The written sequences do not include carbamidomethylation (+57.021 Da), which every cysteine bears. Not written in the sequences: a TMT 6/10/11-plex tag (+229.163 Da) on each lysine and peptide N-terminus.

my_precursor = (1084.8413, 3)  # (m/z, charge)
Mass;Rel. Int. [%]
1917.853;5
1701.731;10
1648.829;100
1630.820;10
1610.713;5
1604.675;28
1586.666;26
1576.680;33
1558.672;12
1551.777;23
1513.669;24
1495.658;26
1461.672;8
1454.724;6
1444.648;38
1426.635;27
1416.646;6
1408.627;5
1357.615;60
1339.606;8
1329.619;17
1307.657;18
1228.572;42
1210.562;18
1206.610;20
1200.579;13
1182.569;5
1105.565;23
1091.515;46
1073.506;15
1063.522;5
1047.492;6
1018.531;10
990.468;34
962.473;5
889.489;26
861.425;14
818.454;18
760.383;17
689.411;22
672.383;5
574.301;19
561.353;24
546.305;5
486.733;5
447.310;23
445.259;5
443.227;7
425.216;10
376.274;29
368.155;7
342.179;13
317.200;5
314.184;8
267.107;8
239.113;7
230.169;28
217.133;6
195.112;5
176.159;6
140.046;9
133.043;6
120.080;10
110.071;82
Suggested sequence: SQEWTETHESCPPFTTSEAEQNAK
Reliability: 0.99
Calculated mass: 3251.5083 Da | Error: -1.9 ppm | Cleavages seen: 23 of 23 | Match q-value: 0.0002 | Taxon: Nematostella vectensis | Residues the ladder does not order: none
Annotated peaks: 1648.829 -> y13; 110.071 -> H immonium; 1357.615 -> b9; 1091.515 -> b7; 1228.572 -> b8; 1444.648 -> b10; 990.468 -> b6; 1576.680 -> a11; 376.274 -> y1; 230.169 -> tag ion; 1604.675 -> b11; 1426.635 -> b10-H2O; 889.489 -> y6; 1586.666 -> b11-H2O; 561.353 -> y3; 1551.777 -> y12; 447.310 -> y2; 1105.565 -> y8; 689.411 -> y4; 1206.610 -> y9; 574.301 -> b3; 1307.657 -> y10; 818.454 -> y5; 1210.562 -> b8-H2O; 760.383 -> b4; 1329.619 -> a9; 1073.506 -> b7-H2O; 861.425 -> b5; 1200.579 -> a8; 342.179 -> int. PPF; 1701.731 -> b12; 1630.820 -> y13-H2O; 1018.531 -> y7; 120.080 -> F immonium; 1339.606 -> b9-H2O; 267.107 -> int. HE; 443.227 -> int. PPFT; 368.155 -> int. ETH; 239.113 -> int. TH; 1416.646 -> a10; 1454.724 -> y11; 133.043 -> C(cam) immonium; 672.383 -> y4-NH3; 445.259 -> b2; 317.200 -> b1; 962.473 -> a6; 195.112 -> int. PP; 546.305 -> a3; 1063.522 -> a7

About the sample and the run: The material is from Nematostella vectensis. Proteolysis was carried out with trypsin. Mass spectrometer: Q Exactive.